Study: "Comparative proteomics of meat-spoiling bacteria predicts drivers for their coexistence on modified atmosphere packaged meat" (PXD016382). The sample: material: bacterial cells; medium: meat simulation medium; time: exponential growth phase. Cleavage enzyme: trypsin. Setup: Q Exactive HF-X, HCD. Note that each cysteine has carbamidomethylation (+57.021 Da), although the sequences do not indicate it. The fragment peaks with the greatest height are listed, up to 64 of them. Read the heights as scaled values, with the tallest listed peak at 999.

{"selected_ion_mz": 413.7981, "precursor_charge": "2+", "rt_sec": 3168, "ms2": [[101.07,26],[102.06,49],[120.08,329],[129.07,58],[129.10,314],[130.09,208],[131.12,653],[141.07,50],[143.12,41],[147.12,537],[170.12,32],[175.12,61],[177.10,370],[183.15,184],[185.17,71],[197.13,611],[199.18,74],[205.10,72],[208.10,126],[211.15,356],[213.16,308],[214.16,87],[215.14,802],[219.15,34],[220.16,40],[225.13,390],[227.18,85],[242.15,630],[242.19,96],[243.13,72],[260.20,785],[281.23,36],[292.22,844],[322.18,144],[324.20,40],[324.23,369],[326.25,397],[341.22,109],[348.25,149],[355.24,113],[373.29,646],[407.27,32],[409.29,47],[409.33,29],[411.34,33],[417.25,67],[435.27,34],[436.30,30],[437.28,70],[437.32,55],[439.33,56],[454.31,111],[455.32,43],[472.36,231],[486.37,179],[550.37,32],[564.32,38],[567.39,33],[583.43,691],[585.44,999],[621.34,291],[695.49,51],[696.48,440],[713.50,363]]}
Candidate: LQLVILK
Estimated confidence: 99%
Calculated monoisotopic mass: 825.5688 Da; Matched intensity: 50%; Bonds covered: 6 of 6; Residues the ladder does not order: none
Fragment assignments: 585.44: y5; 260.20: y2; 373.29: y3; 242.15: b2; 147.12: y1; 696.48: y6-NH3; 326.25: LVI internal; 225.13: b2-NH3; 713.50: y6; 129.10: y1-H2O; 213.16: LV internal; 472.36: y4; 130.09: y1-NH3; 355.24: b3; 454.31: b4; 341.22: QLV internal; 242.19: y2-H2O; 214.16: a2; 227.18: IL internal; 199.18: IL-CO internal; 185.17: LV-CO internal; 437.28: b4-NH3; 439.33: LVIL internal; 567.39: b5; 550.37: b5-NH3; 436.30: b4-H2O; 101.07: imm. Q